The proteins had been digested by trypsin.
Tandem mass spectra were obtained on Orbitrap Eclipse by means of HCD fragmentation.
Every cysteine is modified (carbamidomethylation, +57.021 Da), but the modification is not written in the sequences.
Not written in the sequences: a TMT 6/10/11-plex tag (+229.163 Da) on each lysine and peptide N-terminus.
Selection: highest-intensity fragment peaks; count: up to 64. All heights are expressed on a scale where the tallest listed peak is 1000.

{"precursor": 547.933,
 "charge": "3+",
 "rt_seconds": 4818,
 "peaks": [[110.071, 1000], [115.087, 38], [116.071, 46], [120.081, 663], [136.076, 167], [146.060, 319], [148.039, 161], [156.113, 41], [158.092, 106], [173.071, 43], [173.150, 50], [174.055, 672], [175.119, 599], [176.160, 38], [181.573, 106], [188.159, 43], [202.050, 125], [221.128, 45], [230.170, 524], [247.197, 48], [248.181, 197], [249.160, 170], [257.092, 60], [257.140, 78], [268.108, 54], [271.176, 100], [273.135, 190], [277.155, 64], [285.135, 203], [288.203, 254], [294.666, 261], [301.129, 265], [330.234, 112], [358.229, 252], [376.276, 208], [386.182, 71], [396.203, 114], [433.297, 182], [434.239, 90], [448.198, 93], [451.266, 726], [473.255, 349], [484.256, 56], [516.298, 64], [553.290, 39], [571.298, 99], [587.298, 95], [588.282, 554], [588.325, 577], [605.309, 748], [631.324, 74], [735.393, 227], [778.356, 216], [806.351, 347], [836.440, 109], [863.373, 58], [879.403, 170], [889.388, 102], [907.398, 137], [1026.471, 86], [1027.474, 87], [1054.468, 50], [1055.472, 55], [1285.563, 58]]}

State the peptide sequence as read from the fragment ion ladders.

Precursor m/z 547.933 at 3+ works out to 1640.777 Da neutral mass.

In the y series, reading runs from the C-terminus and begins at water plus a proton (19.018):
y1 175.119: +156.101 = R
y2 288.203: +113.084 = L/I
y3 451.266: +163.063 = Y
y4 588.325: +137.059 = H
y5 735.393: +147.068 = F
y6 836.440: +101.047 = T
Delta mass, final y ion to intact peptide (MH+): 805.34 = a gap that this step does not resolve

From the N-terminus, the b series, with one proton (1.007) as its origin:
b1 358.229: +357.222 = Q with the terminal +229.16
b2 473.255: +115.026 = D
b3 588.282: +115.027 = D
b? 806.351: +218.069 = a gap, perhaps A + M(+15.99), or M + S
b? 907.398: +101.047 = T
b? 1054.468: +147.070 = F

The steps fix QDD<218.069>TFHYLR, where a mass stands for residues that they leave open. Read L as L or I.

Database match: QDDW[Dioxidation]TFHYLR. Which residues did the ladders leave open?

218.069: W[Dioxidation], 218.069 by calculation
Peptide mass: 1640.779 Da (calculated).

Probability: 0.90
Explained peaks: 110.071: imm(H), 120.081: imm(F), 136.076: imm(Y), 158.092: y1-NH3, 175.119: y1, 230.170: intact tag, 249.160: internal YL-CO, 257.140: internal FH-CO, 271.176: y2-NH3, 273.135: internal HY-CO, 277.155: internal YL, 285.135: internal FH, 288.203: y2, 294.666: y4(2+), 301.129: internal HY, 330.234: a1, 358.229: b1, 386.182: internal TFH, 434.239: y3-NH3, 448.198: internal FHY, 451.266: y3, 473.255: b2, 571.298: y4-NH3, 588.282: b3, 588.325: y4, 735.393: y5, 778.356: a4, 806.351: b4, 836.440: y6, 879.403: a5, 889.388: b5-H2O, 907.398: b5, 1026.471: a6, 1027.474: a6 iso1, 1054.468: b6, 1055.472: b6 iso1